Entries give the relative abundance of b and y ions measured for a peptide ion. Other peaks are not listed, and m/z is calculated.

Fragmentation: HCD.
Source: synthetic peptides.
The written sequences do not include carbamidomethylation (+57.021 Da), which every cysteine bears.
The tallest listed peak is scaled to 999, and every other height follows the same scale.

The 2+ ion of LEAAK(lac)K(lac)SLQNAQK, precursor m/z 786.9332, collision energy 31
Mz:147.11 h:385 ann:y1, Mz:243.13 h:999 ann:b2, Mz:275.17 h:267 ann:y2, Mz:314.17 h:696 ann:b3, Mz:346.21 h:192 ann:y3, Mz:385.21 h:237 ann:b4, Mz:436.74 h:6 ann:b7²⁺, Mz:460.25 h:322 ann:y4
Mz:494.77 h:56 ann:y8²⁺, Mz:585.32 h:159 ann:b5, Mz:588.31 h:284 ann:y5, Mz:594.83 h:246 ann:y9²⁺, Mz:630.35 h:91 ann:y10²⁺, Mz:701.39 h:268 ann:y6, Mz:730.39 h:19 ann:y12²⁺, Mz:785.44 h:19 ann:b6
Mz:788.43 h:973 ann:y7, Mz:872.47 h:90 ann:b7, Mz:985.56 h:38 ann:b8, Mz:988.54 h:840 ann:y8, Mz:1113.61 h:8 ann:b9, Mz:1188.66 h:454 ann:y9, Mz:1227.66 h:7 ann:b10, Mz:1259.70 h:215 ann:y10
Mz:1298.70 h:15 ann:b11, Mz:1330.73 h:223 ann:y11

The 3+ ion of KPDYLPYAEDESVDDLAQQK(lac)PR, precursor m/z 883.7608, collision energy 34
Mz:175.12 h:624 ann:y1, Mz:272.17 h:999 ann:y2, Mz:341.18 h:73 ann:b3, Mz:472.29 h:513 ann:y3, Mz:539.27 h:158 ann:b9²⁺, Mz:600.35 h:469 ann:y4, Mz:617.33 h:648 ann:b5, Mz:728.40 h:651 ann:y5
Mz:799.44 h:762 ann:y6, Mz:877.45 h:251 ann:b7, Mz:912.53 h:224 ann:y7, Mz:948.48 h:188 ann:b8, Mz:1027.55 h:313 ann:y8, Mz:1077.53 h:160 ann:b9, Mz:1142.58 h:563 ann:y9, Mz:1192.55 h:311 ann:b10
Mz:1241.65 h:120 ann:y10, Mz:1321.59 h:159 ann:b11, Mz:1328.68 h:151 ann:y11

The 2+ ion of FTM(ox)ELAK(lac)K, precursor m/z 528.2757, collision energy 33
Mz:147.11 h:433 ann:y1, Mz:249.12 h:326 ann:b2, Mz:347.23 h:608 ann:y2, Mz:396.16 h:61 ann:b3, Mz:404.22 h:213 ann:y6²⁺, Mz:418.27 h:864 ann:y3, Mz:454.74 h:354 ann:y7²⁺, Mz:525.20 h:93 ann:b4
Mz:531.35 h:596 ann:y4, Mz:638.29 h:23 ann:b5, Mz:660.39 h:929 ann:y5, Mz:709.32 h:20 ann:b6, Mz:807.43 h:999 ann:y6, Mz:908.48 h:420 ann:y7

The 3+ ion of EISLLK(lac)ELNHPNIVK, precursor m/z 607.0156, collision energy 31
Mz:147.11 h:999 ann:y1, Mz:243.13 h:293 ann:b2, Mz:246.18 h:308 ann:y2, Mz:330.17 h:287 ann:b3, Mz:354.21 h:92 ann:y6²⁺, Mz:359.27 h:442 ann:y3, Mz:411.24 h:64 ann:y7²⁺, Mz:443.25 h:250 ann:b4
Mz:467.78 h:203 ann:y8²⁺, Mz:473.31 h:39 ann:y4, Mz:532.30 h:297 ann:y9²⁺, Mz:556.33 h:30 ann:b5, Mz:570.36 h:583 ann:y5, Mz:632.36 h:899 ann:y10²⁺, Mz:688.90 h:764 ann:y11²⁺, Mz:707.42 h:132 ann:y6
Mz:730.89 h:10 ann:b12²⁺, Mz:745.44 h:243 ann:y12²⁺, Mz:756.45 h:19 ann:b6, Mz:788.96 h:463 ann:y13²⁺, Mz:821.46 h:272 ann:y7, Mz:934.55 h:418 ann:y8, Mz:1063.59 h:421 ann:y9, Mz:1263.71 h:121 ann:y10
Mz:1376.79 h:42 ann:y11

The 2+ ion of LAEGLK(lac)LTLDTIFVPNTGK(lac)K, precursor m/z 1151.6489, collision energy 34
Mz:147.11 h:31 ann:y1, Mz:185.13 h:53 ann:b2, Mz:314.17 h:13 ann:b3, Mz:347.23 h:66 ann:y2, Mz:371.19 h:77 ann:b4, Mz:404.25 h:82 ann:y3, Mz:484.28 h:39 ann:b5, Mz:505.30 h:107 ann:y4
Mz:619.34 h:43 ann:y5, Mz:684.39 h:62 ann:b6, Mz:716.39 h:999 ann:y6, Mz:797.48 h:29 ann:b7, Mz:815.46 h:97 ann:y7, Mz:962.53 h:94 ann:y8, Mz:1075.61 h:17 ann:y9, Mz:1176.66 h:39 ann:y10
Mz:1291.69 h:45 ann:y11, Mz:1404.77 h:32 ann:y12, Mz:1505.82 h:44 ann:y13, Mz:1618.91 h:21 ann:y14

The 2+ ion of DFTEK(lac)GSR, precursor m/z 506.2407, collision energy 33
Mz:175.12 h:76 ann:y1, Mz:260.15 h:20 ann:y4²⁺, Mz:262.15 h:36 ann:y2, Mz:263.10 h:168 ann:b2, Mz:319.17 h:328 ann:y3, Mz:324.67 h:15 ann:y5²⁺, Mz:364.15 h:35 ann:b3, Mz:375.19 h:40 ann:y6²⁺
Mz:448.73 h:6 ann:y7²⁺, Mz:519.29 h:499 ann:y4, Mz:648.33 h:441 ann:y5, Mz:749.38 h:999 ann:y6, Mz:896.45 h:6 ann:y7

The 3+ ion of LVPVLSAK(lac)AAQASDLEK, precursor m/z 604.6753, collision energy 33
Mz:147.11 h:276 ann:y1, Mz:213.16 h:396 ann:b2, Mz:276.16 h:169 ann:y2, Mz:310.21 h:371 ann:b3, Mz:389.24 h:212 ann:y3, Mz:395.70 h:21 ann:y7²⁺, Mz:409.28 h:21 ann:b4, Mz:504.27 h:200 ann:y4
Mz:522.36 h:18 ann:b5, Mz:566.80 h:29 ann:y10²⁺, Mz:591.30 h:568 ann:y5, Mz:662.34 h:999 ann:y6, Mz:702.37 h:25 ann:y13²⁺, Mz:790.39 h:580 ann:y7, Mz:800.43 h:83 ann:y15²⁺, Mz:861.43 h:722 ann:y8
Mz:880.55 h:21 ann:b8, Mz:932.47 h:703 ann:y9, Mz:1132.58 h:183 ann:y10, Mz:1203.62 h:157 ann:y11, Mz:1290.65 h:283 ann:y12, Mz:1403.74 h:191 ann:y13, Mz:1502.81 h:19 ann:y14

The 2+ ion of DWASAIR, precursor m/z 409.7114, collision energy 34
Mz:175.12 h:463 ann:y1, Mz:288.20 h:68 ann:y2, Mz:302.11 h:109 ann:b2, Mz:359.24 h:85 ann:y3, Mz:446.27 h:396 ann:y4, Mz:517.31 h:999 ann:y5

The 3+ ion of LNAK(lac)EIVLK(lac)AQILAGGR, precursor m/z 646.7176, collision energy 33
Mz:175.12 h:98 ann:y1, Mz:228.13 h:123 ann:b2, Mz:232.14 h:38 ann:y2, Mz:289.16 h:273 ann:y3, Mz:299.17 h:65 ann:b3, Mz:357.72 h:11 ann:y7²⁺, Mz:360.20 h:556 ann:y4, Mz:420.74 h:10 ann:b7²⁺
Mz:473.28 h:935 ann:y5, Mz:493.29 h:37 ann:y9²⁺, Mz:499.29 h:92 ann:b4, Mz:549.84 h:22 ann:y10²⁺, Mz:577.34 h:64 ann:b9²⁺, Mz:586.37 h:638 ann:y6, Mz:612.86 h:12 ann:b10²⁺, Mz:628.33 h:279 ann:b5
Mz:714.43 h:651 ann:y7, Mz:720.43 h:24 ann:y13²⁺, Mz:741.41 h:280 ann:b6, Mz:785.46 h:999 ann:y8, Mz:840.48 h:389 ann:b7, Mz:953.57 h:292 ann:b8, Mz:985.58 h:307 ann:y9, Mz:1098.66 h:193 ann:y10
Mz:1153.68 h:54 ann:b9, Mz:1197.73 h:39 ann:y11, Mz:1224.72 h:35 ann:b10, Mz:1310.82 h:12 ann:y12, Mz:1352.78 h:11 ann:b11, Mz:1439.86 h:12 ann:y13

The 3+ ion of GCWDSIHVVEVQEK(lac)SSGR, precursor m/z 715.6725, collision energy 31
Mz:175.12 h:230 ann:y1, Mz:218.06 h:11 ann:b2, Mz:232.14 h:186 ann:y2, Mz:303.66 h:36 ann:y5²⁺, Mz:319.17 h:192 ann:y3, Mz:368.19 h:90 ann:y6²⁺, Mz:404.14 h:41 ann:b3, Mz:406.20 h:951 ann:y4
Mz:428.67 h:66 ann:b7²⁺, Mz:432.21 h:84 ann:y7²⁺, Mz:481.75 h:142 ann:y8²⁺, Mz:519.17 h:4 ann:b4, Mz:592.26 h:35 ann:b10²⁺, Mz:606.20 h:6 ann:b5, Mz:606.32 h:661 ann:y5, Mz:705.83 h:8 ann:b12²⁺
Mz:713.87 h:411 ann:y12²⁺, Mz:735.36 h:999 ann:y6, Mz:813.93 h:110 ann:y14²⁺, Mz:856.34 h:7 ann:b7, Mz:863.42 h:683 ann:y7, Mz:871.44 h:236 ann:y15²⁺, Mz:962.49 h:207 ann:y8, Mz:964.48 h:643 ann:y16²⁺
Mz:1054.48 h:37 ann:b9, Mz:1091.53 h:490 ann:y9, Mz:1183.52 h:39 ann:b10, Mz:1190.60 h:539 ann:y10, Mz:1282.59 h:24 ann:b11, Mz:1289.67 h:101 ann:y11, Mz:1426.73 h:118 ann:y12

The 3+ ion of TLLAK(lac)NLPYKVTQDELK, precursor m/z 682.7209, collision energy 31
Mz:147.11 h:265 ann:y1, Mz:215.14 h:999 ann:b2, Mz:260.20 h:217 ann:y2, Mz:300.19 h:10 ann:b5²⁺, Mz:328.22 h:145 ann:b3, Mz:357.21 h:15 ann:b6²⁺, Mz:367.19 h:4 ann:y6²⁺, Mz:399.26 h:22 ann:b4
Mz:462.28 h:24 ann:b8²⁺, Mz:480.77 h:11 ann:y8²⁺, Mz:504.27 h:65 ann:y4, Mz:562.30 h:25 ann:y9²⁺, Mz:599.38 h:9 ann:b5, Mz:607.86 h:15 ann:b10²⁺, Mz:610.83 h:168 ann:y10²⁺, Mz:632.33 h:63 ann:y5
Mz:667.37 h:93 ann:y11²⁺, Mz:713.42 h:10 ann:b6, Mz:724.39 h:93 ann:y12²⁺, Mz:733.37 h:236 ann:y6, Mz:824.45 h:300 ann:y13²⁺, Mz:826.50 h:21 ann:b7, Mz:832.44 h:167 ann:y7, Mz:859.97 h:644 ann:y14²⁺
Mz:893.98 h:7 ann:b15²⁺, Mz:916.51 h:657 ann:y15²⁺, Mz:960.54 h:62 ann:y8, Mz:973.05 h:13 ann:y16²⁺, Mz:1123.60 h:40 ann:y9, Mz:1220.65 h:428 ann:y10, Mz:1333.74 h:66 ann:y11, Mz:1447.78 h:48 ann:y12
Mz:1647.90 h:7 ann:y13

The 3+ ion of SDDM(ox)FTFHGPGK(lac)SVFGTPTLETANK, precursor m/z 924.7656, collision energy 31
Mz:131.08 h:39 ann:y2²⁺, Mz:147.11 h:577 ann:y1, Mz:203.07 h:124 ann:b2, Mz:261.16 h:261 ann:y2, Mz:318.09 h:153 ann:b3, Mz:332.19 h:201 ann:y3, Mz:338.19 h:483 ann:y6²⁺, Mz:433.24 h:420 ann:y4
Mz:437.24 h:187 ann:y8²⁺, Mz:465.13 h:216 ann:b4, Mz:487.76 h:64 ann:y9²⁺, Mz:499.19 h:27 ann:b8²⁺, Mz:562.28 h:195 ann:y5, Mz:589.81 h:25 ann:y11²⁺, Mz:612.20 h:88 ann:b5, Mz:675.37 h:180 ann:y6
Mz:704.80 h:87 ann:b12²⁺, Mz:713.24 h:82 ann:b6, Mz:776.41 h:256 ann:y7, Mz:811.43 h:64 ann:y15²⁺, Mz:859.95 h:44 ann:y16²⁺, Mz:860.31 h:10 ann:b7, Mz:871.38 h:12 ann:b15²⁺, Mz:873.47 h:999 ann:y8
Mz:888.46 h:118 ann:y17²⁺, Mz:899.89 h:11 ann:b16²⁺, Mz:950.41 h:13 ann:b17²⁺, Mz:956.99 h:144 ann:y18²⁺, Mz:974.52 h:129 ann:y9, Mz:997.37 h:54 ann:b8, Mz:998.94 h:27 ann:b18²⁺, Mz:1030.53 h:33 ann:y19²⁺
Mz:1031.54 h:677 ann:y10, Mz:1054.39 h:31 ann:b9, Mz:1081.05 h:41 ann:y20²⁺, Mz:1154.58 h:204 ann:y21²⁺, Mz:1170.53 h:5 ann:b21²⁺, Mz:1178.61 h:782 ann:y11, Mz:1277.67 h:63 ann:y12, Mz:1285.62 h:15 ann:y23²⁺
Mz:1364.71 h:68 ann:y13, Mz:1408.58 h:61 ann:b12, Mz:1495.62 h:26 ann:b13, Mz:1564.82 h:40 ann:y14, Mz:1594.68 h:13 ann:b14

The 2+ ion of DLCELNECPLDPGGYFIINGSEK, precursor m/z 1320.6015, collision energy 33
Mz:229.12 h:340 ann:b2, Mz:389.15 h:309 ann:b3, Mz:420.21 h:183 ann:y4, Mz:518.19 h:380 ann:b4, Mz:534.25 h:459 ann:y5, Mz:631.28 h:145 ann:b5, Mz:647.34 h:464 ann:y6, Mz:874.36 h:416 ann:b7
Mz:1281.65 h:999 ann:y12, Mz:1396.67 h:176 ann:y13

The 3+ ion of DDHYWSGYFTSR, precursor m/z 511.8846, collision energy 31
Mz:175.12 h:999 ann:y1, Mz:255.64 h:96 ann:y4²⁺, Mz:262.15 h:189 ann:y2, Mz:337.17 h:19 ann:y5²⁺, Mz:363.20 h:606 ann:y3, Mz:368.12 h:175 ann:b3, Mz:431.16 h:36 ann:b7²⁺, Mz:510.27 h:775 ann:y4
Mz:531.18 h:211 ann:b4, Mz:673.33 h:109 ann:y5, Mz:717.26 h:33 ann:b5, Mz:730.35 h:111 ann:y6, Mz:804.29 h:25 ann:b6, Mz:817.38 h:34 ann:y7, Mz:861.32 h:245 ann:b7, Mz:1003.46 h:33 ann:y8
Mz:1024.38 h:111 ann:b8